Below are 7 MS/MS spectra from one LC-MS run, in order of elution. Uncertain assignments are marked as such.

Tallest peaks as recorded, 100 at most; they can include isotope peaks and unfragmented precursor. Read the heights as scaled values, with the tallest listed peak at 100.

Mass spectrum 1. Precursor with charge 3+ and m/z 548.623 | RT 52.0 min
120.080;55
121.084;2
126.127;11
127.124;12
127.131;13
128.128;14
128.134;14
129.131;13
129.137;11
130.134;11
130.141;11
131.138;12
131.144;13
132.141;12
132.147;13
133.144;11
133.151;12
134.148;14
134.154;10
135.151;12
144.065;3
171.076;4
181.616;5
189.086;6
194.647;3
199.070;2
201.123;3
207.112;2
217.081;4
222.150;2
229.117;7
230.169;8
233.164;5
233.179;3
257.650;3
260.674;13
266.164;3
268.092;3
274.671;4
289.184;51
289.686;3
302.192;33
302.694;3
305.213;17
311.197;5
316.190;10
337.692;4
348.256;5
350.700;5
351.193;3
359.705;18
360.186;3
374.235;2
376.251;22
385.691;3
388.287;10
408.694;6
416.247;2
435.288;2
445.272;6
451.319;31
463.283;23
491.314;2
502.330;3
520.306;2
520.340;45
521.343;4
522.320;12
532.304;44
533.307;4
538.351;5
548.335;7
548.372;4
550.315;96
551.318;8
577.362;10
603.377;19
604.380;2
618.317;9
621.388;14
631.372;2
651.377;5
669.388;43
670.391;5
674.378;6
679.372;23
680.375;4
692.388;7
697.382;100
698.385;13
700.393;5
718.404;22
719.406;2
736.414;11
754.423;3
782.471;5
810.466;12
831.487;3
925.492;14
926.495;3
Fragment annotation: 451.319 y1 +K[TMTpro], 618.317 y2 +S[Phospho], 360.186 y3++ +T, 376.251 b1 +[TMTpro]-A, 463.283 b2 +S, 550.315 b3 +S, 697.382 b4 +F, 810.466 b5 +L, 925.492 b6 +D, 520.340 y2-H3PO4, 260.674 y2-H3PO4++, 621.388 y3-H3PO4, 311.197 y3-H3PO4++, 736.414 y4-H3PO4, 408.694 y4-H2O++, 445.272 b2-H2O, 532.304 b3-H2O, 679.372 b4-H2O, 348.256 a1, 435.288 a2, 522.320 a3, 669.388 a4, 782.471 a5, 189.086 int DT-CO, 199.070 int DT-H2O, 201.123 int LD-CO, 217.081 int DT, 229.117 int LD, 120.080 imm F, 305.213 tag ion, 126.127 tag reporter, 127.124 tag reporter, 127.131 tag reporter, 128.128 tag reporter, 128.134 tag reporter, 129.131 tag reporter, 129.137 tag reporter, 130.134 tag reporter, 130.141 tag reporter, 131.138 tag reporter, 131.144 tag reporter, 132.141 tag reporter, 132.147 tag reporter, 133.144 tag reporter, 133.151 tag reporter, 134.148 tag reporter, 134.154 tag reporter, 135.151 tag reporter, 121.084 imm F isotope, 521.343 y2-H3PO4 isotope, 533.307 b3-H2O isotope, 551.318 b3 isotope, 670.391 a4 isotope, 680.375 b4-H2O isotope, 698.385 b4 isotope, 926.495 b6 isotope
Best candidate: [TMTpro]-ASSFLDTS[Phospho]K[TMTpro]
Chance of being right: 99%

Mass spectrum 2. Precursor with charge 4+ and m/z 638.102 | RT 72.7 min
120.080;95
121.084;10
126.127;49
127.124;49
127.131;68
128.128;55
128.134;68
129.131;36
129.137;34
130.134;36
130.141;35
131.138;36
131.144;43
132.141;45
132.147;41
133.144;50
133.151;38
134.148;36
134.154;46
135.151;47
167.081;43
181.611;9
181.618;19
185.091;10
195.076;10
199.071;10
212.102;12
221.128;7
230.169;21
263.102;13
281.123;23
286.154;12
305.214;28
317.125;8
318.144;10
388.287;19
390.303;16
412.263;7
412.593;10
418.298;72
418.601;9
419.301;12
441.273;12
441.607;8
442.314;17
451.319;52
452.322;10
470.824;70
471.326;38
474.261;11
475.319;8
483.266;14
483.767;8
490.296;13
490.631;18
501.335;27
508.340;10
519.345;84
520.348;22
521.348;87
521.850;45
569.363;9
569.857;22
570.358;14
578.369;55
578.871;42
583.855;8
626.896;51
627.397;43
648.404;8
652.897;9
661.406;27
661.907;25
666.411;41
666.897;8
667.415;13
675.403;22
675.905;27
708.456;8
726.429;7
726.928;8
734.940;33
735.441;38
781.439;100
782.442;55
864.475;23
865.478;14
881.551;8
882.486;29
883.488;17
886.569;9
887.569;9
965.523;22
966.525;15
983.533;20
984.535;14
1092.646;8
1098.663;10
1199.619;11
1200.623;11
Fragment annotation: 451.319 y1 +K[TMTpro], 442.314 y2++ +K[TMTpro], 470.824 y3++ +G, 521.348 y4++ +T, 578.369 y5++ +N, 626.896 y6++ +P, 418.298 b1 +[TMTpro]-L, 519.345 b2 +T, 666.411 b3 +F, 781.439 b4 +D, 882.486 b5 +T, 983.533 b6 +T, 569.363 y5-H2O++, 569.857 y5-NH3++, 661.406 y7-H3PO4++, 734.940 y8-H3PO4++, 501.335 b2-H2O, 648.404 b3-H2O, 864.475 b5-H2O, 965.523 b6-H2O, 1199.619 b8-H3PO4, 390.303 a1, 212.102 int PN, 263.102 int FD, 120.080 imm F, 305.214 tag ion, 126.127 tag reporter, 127.124 tag reporter, 127.131 tag reporter, 128.128 tag reporter, 128.134 tag reporter, 129.131 tag reporter, 129.137 tag reporter, 130.134 tag reporter, 130.141 tag reporter, 131.138 tag reporter, 131.144 tag reporter, 132.141 tag reporter, 132.147 tag reporter, 133.144 tag reporter, 133.151 tag reporter, 134.148 tag reporter, 134.154 tag reporter, 135.151 tag reporter, 121.084 imm F isotope, 419.301 b1 isotope, 452.322 y1 isotope, 471.326 y3++ isotope, 520.348 b2 isotope, 521.850 y4++ isotope, 570.358 y5-NH3++ isotope, 578.871 y5++ isotope, 627.397 y6++ isotope, 661.907 y7-H3PO4++ isotope, 667.415 b3 isotope, 735.441 y8-H3PO4++ isotope, 782.442 b4 isotope, 865.478 b5-H2O isotope, 883.488 b5 isotope, 966.525 b6-H2O isotope, 984.535 b6 isotope, 1200.623 b8-H3PO4 isotope
Best candidate: [TMTpro]-LTFDTTFS[Phospho]PNTGK[TMTpro]K[TMTpro]
Chance of being right: 99%

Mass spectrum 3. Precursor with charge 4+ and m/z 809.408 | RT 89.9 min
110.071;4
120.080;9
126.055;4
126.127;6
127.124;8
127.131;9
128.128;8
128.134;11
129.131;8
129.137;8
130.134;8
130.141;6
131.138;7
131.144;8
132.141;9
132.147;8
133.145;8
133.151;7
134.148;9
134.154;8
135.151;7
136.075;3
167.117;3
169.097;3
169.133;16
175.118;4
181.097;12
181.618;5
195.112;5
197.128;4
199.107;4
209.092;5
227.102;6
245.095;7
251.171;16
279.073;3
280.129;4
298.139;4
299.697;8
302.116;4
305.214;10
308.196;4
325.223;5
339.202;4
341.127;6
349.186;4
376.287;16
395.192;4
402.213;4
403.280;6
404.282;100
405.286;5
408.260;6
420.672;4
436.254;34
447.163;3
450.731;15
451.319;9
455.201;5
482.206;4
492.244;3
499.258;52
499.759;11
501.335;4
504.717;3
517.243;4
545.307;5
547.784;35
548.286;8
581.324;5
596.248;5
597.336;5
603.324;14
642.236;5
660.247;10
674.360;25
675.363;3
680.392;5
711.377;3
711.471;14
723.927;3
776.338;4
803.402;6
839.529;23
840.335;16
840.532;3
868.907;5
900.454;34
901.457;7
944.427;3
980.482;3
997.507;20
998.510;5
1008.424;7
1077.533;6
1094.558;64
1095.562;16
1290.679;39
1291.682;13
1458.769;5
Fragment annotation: 175.118 y1 +R, 603.324 y5, 674.360 y6 +A, 803.402 y7 +E, 900.454 y8 +P, 450.731 y8++, 997.507 y9 +P, 499.258 y9++, 1094.558 y10 +P, 547.784 y10++, 1290.679 y12 +PV, 1458.769 y14 +PA, 404.282 b1 +[TMTpro]-V, 501.335 b2 +P, 711.471 b4 +PL, 839.529 b5 +Q, 980.482 y9-NH3, 1077.533 y10-NH3, 376.287 a1, 167.117 int PP-CO, 169.097 int PA, 169.133 int PV-CO, 181.097 int PT-H2O, 195.112 int PP, 197.128 int PV, 199.107 int PT, 209.092 int PE-H2O, 227.102 int PE, 245.095 int PM[Oxidation], 279.073 int PT[Phospho], 280.129 int PEA-H2O, 298.139 int PEA, 302.116 int PM[Oxidation]G, 308.196 int PPL, 339.202 int PLQ, 395.192 int PPEA, 436.254 int PPLQ, 447.163 int PT[Phospho]PA, 492.244 int PPPEA, 660.247 int PM[Oxidation]GPTC[Carbamidomethyl], 120.080 imm F, 305.214 tag ion, 126.127 tag reporter, 127.124 tag reporter, 127.131 tag reporter, 128.128 tag reporter, 128.134 tag reporter, 129.131 tag reporter, 129.137 tag reporter, 130.134 tag reporter, 130.141 tag reporter, 131.138 tag reporter, 131.144 tag reporter, 132.141 tag reporter, 132.147 tag reporter, 133.145 tag reporter, 133.151 tag reporter, 134.148 tag reporter, 134.154 tag reporter, 135.151 tag reporter, 405.286 b1 isotope, 499.759 y9++ isotope, 548.286 y10++ isotope, 675.363 y6 isotope, 840.532 b5 isotope, 901.457 y8 isotope, 998.510 y9 isotope, 1095.562 y10 isotope, 1291.682 y12 isotope
Best candidate: [TMTpro]-VPPLQPM[Oxidation]GPTC[Carbamidomethyl]PT[Phospho]PAPVPPPEAPSPFR
Chance of being right: 85%
Runners-up: [TMTpro]-VPPLQPM[Oxidation]GPT[Phospho]C[Carbamidomethyl]PTPAPVPPPEAPSPFR, 10%

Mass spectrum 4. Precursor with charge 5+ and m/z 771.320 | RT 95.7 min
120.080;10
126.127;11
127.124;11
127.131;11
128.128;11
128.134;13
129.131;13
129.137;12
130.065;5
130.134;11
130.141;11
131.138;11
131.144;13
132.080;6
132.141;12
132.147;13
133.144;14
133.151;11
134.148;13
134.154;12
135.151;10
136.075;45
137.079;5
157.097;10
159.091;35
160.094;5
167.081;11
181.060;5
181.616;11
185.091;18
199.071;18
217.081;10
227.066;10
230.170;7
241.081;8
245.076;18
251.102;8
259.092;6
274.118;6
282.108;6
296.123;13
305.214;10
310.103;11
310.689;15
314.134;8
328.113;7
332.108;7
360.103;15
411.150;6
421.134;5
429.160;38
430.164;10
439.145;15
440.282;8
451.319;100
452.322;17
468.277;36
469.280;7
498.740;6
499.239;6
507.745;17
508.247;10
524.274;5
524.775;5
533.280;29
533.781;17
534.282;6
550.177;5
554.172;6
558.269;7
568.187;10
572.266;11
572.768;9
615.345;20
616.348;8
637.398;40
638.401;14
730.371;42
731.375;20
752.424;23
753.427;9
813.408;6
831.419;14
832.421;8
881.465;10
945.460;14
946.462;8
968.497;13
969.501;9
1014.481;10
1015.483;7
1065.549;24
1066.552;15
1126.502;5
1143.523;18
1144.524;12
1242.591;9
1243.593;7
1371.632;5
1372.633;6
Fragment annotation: 451.319 y1 +K[TMTpro], 637.398 y2 +W, 752.424 y3 +D, 881.465 y4 +E, 968.497 y5 +S, 1065.549 y6 +P, 533.280 y6++, 468.277 b1 +[TMTpro]-Y, 615.345 b2 +F, 730.371 b3 +D, 831.419 b4 +T, 945.460 b5 +N, 310.689 y2-NH3++, 524.274 y6-H2O++, 813.408 b4-H2O, 1014.481 b6-H3PO4, 1143.523 b7-H3PO4, 1242.591 b8-H3PO4, 1371.632 b9-H3PO4, 440.282 a1, 157.097 int PS-CO, 167.081 int PS-H2O, 185.091 int PS, 199.071 int DT-H2O, 217.081 int DT, 227.066 int ED-H2O, 241.081 int EE-H2O, 245.076 int ED, 259.092 int EE, 296.123 int PSE-H2O, 314.134 int PSE, 332.108 int SED, 360.103 int DED, 429.160 int PSED, 120.080 imm F, 136.075 imm Y, 159.091 imm W, 305.214 tag ion, 126.127 tag reporter, 127.124 tag reporter, 127.131 tag reporter, 128.128 tag reporter, 128.134 tag reporter, 129.131 tag reporter, 129.137 tag reporter, 130.134 tag reporter, 130.141 tag reporter, 131.138 tag reporter, 131.144 tag reporter, 132.141 tag reporter, 132.147 tag reporter, 133.144 tag reporter, 133.151 tag reporter, 134.148 tag reporter, 134.154 tag reporter, 135.151 tag reporter, 137.079 imm Y isotope, 160.094 imm W isotope, 430.164 int PSED isotope, 452.322 y1 isotope, 469.280 b1 isotope, 524.775 y6-H2O++ isotope, 533.781 y6++ isotope, 534.282 y6++ 2nd isotope, 616.348 b2 isotope, 638.401 y2 isotope, 731.375 b3 isotope, 753.427 y3 isotope, 832.421 b4 isotope, 946.462 b5 isotope, 969.501 y5 isotope, 1015.483 b6-H3PO4 isotope, 1066.552 y6 isotope, 1144.524 b7-H3PO4 isotope, 1243.593 b8-H3PO4 isotope, 1372.633 b9-H3PO4 isotope
Best candidate: [TMTpro]-YFDTNS[Phospho]EVEEES[Phospho]EEDEDYIPSEDWK[TMTpro]
Chance of being right: 70%
Runners-up: [TMTpro]-YFDTNS[Phospho]EVEEESEEDEDY[Phospho]IPSEDWK[TMTpro], 25%

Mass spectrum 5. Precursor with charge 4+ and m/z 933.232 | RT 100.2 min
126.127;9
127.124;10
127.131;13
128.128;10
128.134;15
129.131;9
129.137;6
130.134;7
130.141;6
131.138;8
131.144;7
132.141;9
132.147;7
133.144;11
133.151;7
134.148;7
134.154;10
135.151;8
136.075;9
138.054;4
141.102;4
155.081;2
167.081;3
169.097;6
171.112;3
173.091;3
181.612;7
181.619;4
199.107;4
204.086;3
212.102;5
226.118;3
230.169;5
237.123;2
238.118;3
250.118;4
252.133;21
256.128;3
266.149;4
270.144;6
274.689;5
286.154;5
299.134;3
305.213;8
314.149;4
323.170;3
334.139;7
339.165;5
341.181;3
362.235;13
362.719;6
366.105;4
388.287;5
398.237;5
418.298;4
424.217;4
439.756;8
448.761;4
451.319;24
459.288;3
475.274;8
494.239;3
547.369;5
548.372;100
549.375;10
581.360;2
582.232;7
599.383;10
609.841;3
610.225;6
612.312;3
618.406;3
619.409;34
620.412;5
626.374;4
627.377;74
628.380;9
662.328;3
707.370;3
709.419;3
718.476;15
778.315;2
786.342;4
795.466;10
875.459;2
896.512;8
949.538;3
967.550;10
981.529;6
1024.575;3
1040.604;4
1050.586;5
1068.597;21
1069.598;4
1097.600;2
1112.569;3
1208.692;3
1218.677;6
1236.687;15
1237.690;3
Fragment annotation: 451.319 y1 +K[TMTpro], 548.372 y2 +P, 274.689 y2++, 619.409 y3 +A, 718.476 y4 +V, 362.235 b1 +[TMTpro]-G, 459.288 b2 +P, 627.377 b4 +PA, 795.466 b6 +PA, 896.512 b7 +T, 967.550 b8 +A, 1068.597 b9 +T, 1236.687 b11 +PA, 949.538 b8-H2O, 1050.586 b9-H2O, 1218.677 b11-H2O, 599.383 a4, 1040.604 a9, 1208.692 a11, 141.102 int PA-CO, 155.081 int AT-H2O, 169.097 int PA, 171.112 int VA, 173.091 int AT, 199.107 int TP, 238.118 int PSA-H2O, 252.133 int PAT-H2O, 256.128 int PSA, 266.149 int PPA, 270.144 int PAT, 341.181 int APAT, 366.105 int PTS[Phospho], 610.225 int PTS[Phospho]PF, 136.075 imm Y, 305.213 tag ion, 126.127 tag reporter, 127.124 tag reporter, 127.131 tag reporter, 128.128 tag reporter, 128.134 tag reporter, 129.131 tag reporter, 129.137 tag reporter, 130.134 tag reporter, 130.141 tag reporter, 131.138 tag reporter, 131.144 tag reporter, 132.141 tag reporter, 132.147 tag reporter, 133.144 tag reporter, 133.151 tag reporter, 134.148 tag reporter, 134.154 tag reporter, 135.151 tag reporter, 549.375 y2 isotope, 620.412 y3 isotope, 628.380 b4 isotope, 1069.598 b9 isotope, 1237.690 b11 isotope
Best candidate: [TMTpro]-GPPAPATATPAPTS[Phospho]PFPSATAGSMTYSLVAPK[TMTpro]
Chance of being right: 40%
Runners-up: [TMTpro]-GPPAPATATPAPTSPFPSATAGSMTY[Phospho]SLVAPK[TMTpro], 10%; [TMTpro]-GPPAPATATPAPTSPFPSATAGS[Phospho]MTYSLVAPK[TMTpro], 10%; [TMTpro]-GPPAPATATPAPTSPFPS[Phospho]ATAGSMTYSLVAPK[TMTpro], 10%

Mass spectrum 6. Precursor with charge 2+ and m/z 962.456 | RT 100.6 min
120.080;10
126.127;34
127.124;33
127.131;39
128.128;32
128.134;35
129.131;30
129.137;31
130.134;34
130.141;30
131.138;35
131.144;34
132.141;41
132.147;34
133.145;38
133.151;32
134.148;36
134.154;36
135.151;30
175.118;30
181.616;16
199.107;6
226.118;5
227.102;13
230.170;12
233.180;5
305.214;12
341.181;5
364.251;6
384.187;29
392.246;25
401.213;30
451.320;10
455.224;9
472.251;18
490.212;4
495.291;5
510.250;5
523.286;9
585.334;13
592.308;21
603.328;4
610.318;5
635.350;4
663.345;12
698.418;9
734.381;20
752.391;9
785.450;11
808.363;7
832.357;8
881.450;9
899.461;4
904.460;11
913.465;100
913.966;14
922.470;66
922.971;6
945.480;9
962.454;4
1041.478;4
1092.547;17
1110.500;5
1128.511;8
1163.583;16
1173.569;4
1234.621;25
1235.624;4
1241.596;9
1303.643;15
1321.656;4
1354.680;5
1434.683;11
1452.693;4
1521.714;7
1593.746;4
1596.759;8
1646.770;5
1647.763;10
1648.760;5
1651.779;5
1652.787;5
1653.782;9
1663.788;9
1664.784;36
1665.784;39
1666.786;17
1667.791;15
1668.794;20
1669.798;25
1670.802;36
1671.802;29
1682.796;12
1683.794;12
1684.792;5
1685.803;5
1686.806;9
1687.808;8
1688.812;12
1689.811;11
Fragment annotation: 175.118 y1 +R, 401.213 y3 +PE, 472.251 y4 +A, 585.334 y5 +L, 698.418 y6 +L, 785.450 y7 +S, 945.480 y8 +C[Carbamidomethyl], 1092.547 y9 +F, 1163.583 y10 +A, 1234.621 y11 +A, 392.246 b1 +[TMTpro]-S, 523.286 b2 +M, 832.357 b5 +S[Phospho]AA, 384.187 y3-NH3, 455.224 y4-NH3, 1303.643 y12-H3PO4, 1434.683 y13-H3PO4, 592.308 b3-H3PO4, 663.345 b4-H3PO4, 734.381 b5-H3PO4, 881.450 b6-H3PO4, 1041.478 b7-H3PO4, 1128.511 b8-H3PO4, 1241.596 b9-H3PO4, 1354.680 b10-H3PO4, 364.251 a1, 495.291 a2, 913.465 parent-H3PO4++, 962.454 parent++, 199.107 int PE-CO, 227.102 int PE, 120.080 imm F, 305.214 tag ion, 126.127 tag reporter, 127.124 tag reporter, 127.131 tag reporter, 128.128 tag reporter, 128.134 tag reporter, 129.131 tag reporter, 129.137 tag reporter, 130.134 tag reporter, 130.141 tag reporter, 131.138 tag reporter, 131.144 tag reporter, 132.141 tag reporter, 132.147 tag reporter, 133.145 tag reporter, 133.151 tag reporter, 134.148 tag reporter, 134.154 tag reporter, 135.151 tag reporter, 913.966 parent-H3PO4++ isotope, 1235.624 y11 isotope
Best candidate: [TMTpro]-SMS[Phospho]AAFC[Carbamidomethyl]SLLAPER
Chance of being right: 98%

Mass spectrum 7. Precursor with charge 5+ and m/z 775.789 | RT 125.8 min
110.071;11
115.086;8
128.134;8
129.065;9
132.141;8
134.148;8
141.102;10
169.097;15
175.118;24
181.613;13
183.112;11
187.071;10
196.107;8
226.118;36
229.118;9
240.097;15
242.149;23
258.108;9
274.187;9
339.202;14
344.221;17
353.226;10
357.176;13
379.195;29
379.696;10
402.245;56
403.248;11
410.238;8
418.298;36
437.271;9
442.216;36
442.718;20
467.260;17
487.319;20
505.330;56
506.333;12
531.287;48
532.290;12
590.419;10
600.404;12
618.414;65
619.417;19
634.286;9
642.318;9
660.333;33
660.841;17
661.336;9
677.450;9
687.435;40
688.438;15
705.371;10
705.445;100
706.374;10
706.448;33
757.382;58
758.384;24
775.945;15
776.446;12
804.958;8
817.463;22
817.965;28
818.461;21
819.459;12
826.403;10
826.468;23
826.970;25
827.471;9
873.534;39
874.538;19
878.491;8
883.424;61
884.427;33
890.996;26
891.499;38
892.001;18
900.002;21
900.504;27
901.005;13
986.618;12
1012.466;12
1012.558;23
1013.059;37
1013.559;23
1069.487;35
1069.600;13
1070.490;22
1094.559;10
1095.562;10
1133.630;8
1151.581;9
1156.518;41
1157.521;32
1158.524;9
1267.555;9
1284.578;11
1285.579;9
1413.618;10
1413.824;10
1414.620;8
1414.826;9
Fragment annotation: 175.118 y1 +R, 274.187 y2 +V, 402.245 y4 +GA, 531.287 y5 +E, 660.333 y6 +E, 757.382 y7 +P, 379.195 y7++, 418.298 b1 +[TMTpro]-L, 505.330 b2 +S, 618.414 b3 +L, 705.445 b4 +S, 873.534 b6 +PA, 986.618 b7 +L, 1413.824 b11, 826.468 b13++ +HT, 900.002 b14++ +F, 1012.558 b16++ +PQ, 642.318 y6-H2O, 826.403 y8-H3PO4, 883.424 y9-H3PO4, 442.216 y9-H3PO4++, 1012.466 y10-H3PO4, 1069.487 y11-H3PO4, 1156.518 y12-H3PO4, 1284.578 y13-H3PO4, 1413.618 y14-H3PO4, 487.319 b2-H2O, 600.404 b3-H2O, 687.435 b4-H2O, 817.463 b13-H2O++, 890.996 b14-H2O++, 590.419 a3, 677.450 a4, 129.065 int GA, 141.102 int PA-CO, 169.097 int PA, 187.071 int DA, 226.118 int PQ, 229.118 int VE, 240.097 int EQ-H2O, 242.149 int LQ, 258.108 int EQ, 339.202 int PQL, 357.176 int LQD, 410.238 int PALQ, 467.260 int PQLQ, 110.071 imm H, 128.134 tag reporter, 132.141 tag reporter, 134.148 tag reporter, 379.696 y7++ isotope, 403.248 y4 isotope, 442.718 y9-H3PO4++ isotope, 506.333 b2 isotope, 532.290 y5 isotope, 619.417 b3 isotope, 661.336 y6 isotope, 688.438 b4-H2O isotope, 706.448 b4 isotope, 758.384 y7 isotope, 817.965 b13-H2O++ isotope, 818.461 b13-H2O++ 2nd isotope, 826.970 b13++ isotope, 827.471 b13++ 2nd isotope, 874.538 b6 isotope, 884.427 y9-H3PO4 isotope, 891.499 b14-H2O++ isotope, 892.001 b14-H2O++ 2nd isotope, 900.504 b14++ isotope, 901.005 b14++ 2nd isotope, 1013.059 b16++ isotope, 1013.559 b16++ 2nd isotope, 1070.490 y11-H3PO4 isotope, 1157.521 y12-H3PO4 isotope, 1158.524 y12-H3PO4 2nd isotope, 1285.579 y13-H3PO4 isotope, 1414.620 y14-H3PO4 isotope, 1414.826 b11 isotope
Best candidate: [TMTpro]-LSLSPALQDALHTFPQLQVEQSGEGS[Phospho]PEEGAVR
Chance of being right: 99%

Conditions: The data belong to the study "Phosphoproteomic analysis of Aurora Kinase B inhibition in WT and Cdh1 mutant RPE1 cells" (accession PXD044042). Material from Homo sapiens was analysed. The study asks how inhibition of Aurora kinase B with barasertib changes protein phosphorylation in wild-type and Cdh1 mutant RPE1 cells. Conditions were multiplexed with TMT16 labelling, and phosphopeptides were enriched and analysed; both runs hold the pooled labelled mix. The sample: strain: RPE1; material: cells; tmt mix: wild type and Cdh1 mutant, barasertib and untreated. The peptides result from digestion with trypsin. Mass spectrometer Orbitrap Eclipse, fragmentation HCD.